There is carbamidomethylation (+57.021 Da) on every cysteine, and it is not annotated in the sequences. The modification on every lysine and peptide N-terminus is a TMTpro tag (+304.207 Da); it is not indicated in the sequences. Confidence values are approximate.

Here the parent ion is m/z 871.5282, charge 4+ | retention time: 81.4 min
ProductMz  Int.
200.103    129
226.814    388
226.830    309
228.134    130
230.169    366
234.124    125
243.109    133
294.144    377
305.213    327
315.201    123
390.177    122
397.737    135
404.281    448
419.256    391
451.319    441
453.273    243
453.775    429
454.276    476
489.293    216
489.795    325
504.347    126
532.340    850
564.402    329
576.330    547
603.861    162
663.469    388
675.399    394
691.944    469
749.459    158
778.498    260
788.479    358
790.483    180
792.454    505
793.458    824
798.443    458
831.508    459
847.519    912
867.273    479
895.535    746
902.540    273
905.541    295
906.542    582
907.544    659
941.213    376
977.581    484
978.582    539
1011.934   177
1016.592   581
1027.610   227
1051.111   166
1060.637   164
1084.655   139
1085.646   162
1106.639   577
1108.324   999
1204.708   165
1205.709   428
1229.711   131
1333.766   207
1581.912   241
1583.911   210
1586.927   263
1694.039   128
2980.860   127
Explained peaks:
451.319	y1 +K
564.402	y2 +L
663.469	y3 +V
778.498	y4 +D
691.944	y7(2+) +TAK
749.459	y8(2+) +D
1694.039	y10 +PV
847.519	y10(2+)
404.281	b1 +V
576.330	b3 +GD
675.399	b4 +V
788.479	b5 +I
1016.592	b7 +LD
1229.711	b9 +VN
831.508	b10(2+) +K
895.535	b11(2+) +Q
1051.111	b14(2+) +PVD
902.540	b17(3+) +TAK
790.483	y9-17(2+)
867.273	parent-17(4+)
305.213	tag ion
Peptide: VGDVILDVNKQPVDTAKDVLK
Assignment confidence: 99%
Runners-up: none in contention
PTMs: only the fixed ones | Chemical formula: C132[13C]28H272N30[15N]8O45 | Mass error: -0.8 ppm | Share of listed intensity explained: 36% | Bond coverage: 14 of 20

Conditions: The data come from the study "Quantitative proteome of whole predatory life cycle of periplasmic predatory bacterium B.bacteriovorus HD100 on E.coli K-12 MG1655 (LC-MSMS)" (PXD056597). Origin (species): Bdellovibrio bacteriovorus HD100. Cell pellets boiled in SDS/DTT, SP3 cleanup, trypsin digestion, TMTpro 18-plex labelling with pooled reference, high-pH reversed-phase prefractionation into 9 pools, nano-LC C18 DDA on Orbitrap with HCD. Experimental condition: strain: HD100 and K-12 MG1655; material: cell pellet; genotype: wild type; medium: Ca/HEPES buffer. Cleaved with trypsin. These spectra were measured on Orbitrap Fusion Lumos.